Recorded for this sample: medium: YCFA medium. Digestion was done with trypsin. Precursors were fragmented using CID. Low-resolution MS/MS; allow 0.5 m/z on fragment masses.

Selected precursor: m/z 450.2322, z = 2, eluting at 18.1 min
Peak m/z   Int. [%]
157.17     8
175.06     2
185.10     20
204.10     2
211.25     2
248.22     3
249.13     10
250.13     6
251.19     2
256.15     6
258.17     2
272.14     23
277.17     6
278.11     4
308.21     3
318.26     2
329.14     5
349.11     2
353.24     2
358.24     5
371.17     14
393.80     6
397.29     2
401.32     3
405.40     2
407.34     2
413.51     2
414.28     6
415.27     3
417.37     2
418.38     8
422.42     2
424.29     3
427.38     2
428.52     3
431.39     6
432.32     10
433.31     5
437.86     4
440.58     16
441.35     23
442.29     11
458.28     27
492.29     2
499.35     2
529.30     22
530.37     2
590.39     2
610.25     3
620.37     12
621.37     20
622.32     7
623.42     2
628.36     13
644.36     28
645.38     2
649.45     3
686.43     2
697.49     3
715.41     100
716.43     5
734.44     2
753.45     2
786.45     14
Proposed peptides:
#1 IAADAGEPR: confident
Modifications: none
Calculated monoisotopic mass: 898.4508 Da
Error: -1.1 ppm
Explained intensity: 63%
Bond coverage: 8 of 8
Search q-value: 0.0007
Stretches of unproven order: none
Fragment ions: 175.06 -> y1 +R | 272.14 -> y2 +P | 401.32 -> y3 +E | 458.28 -> y4 +G | 529.30 -> y5 +A | 644.36 -> y6 +D | 715.41 -> y7 +A | 358.24 -> y7(2+) | 786.45 -> y8 +A | 393.80 -> y8(2+) | 185.10 -> b2 +IA | 371.17 -> b4 +AD | 628.36 -> b7 +AGE | 424.29 -> b5-18 | 610.25 -> b7-18 | 414.28 -> a5 | 157.17 -> a2 or y1-18 | 441.35 -> parent-18(2+) | 530.37 -> y5 iso1 | 645.38 -> y6 iso1 | 716.43 -> y7 iso1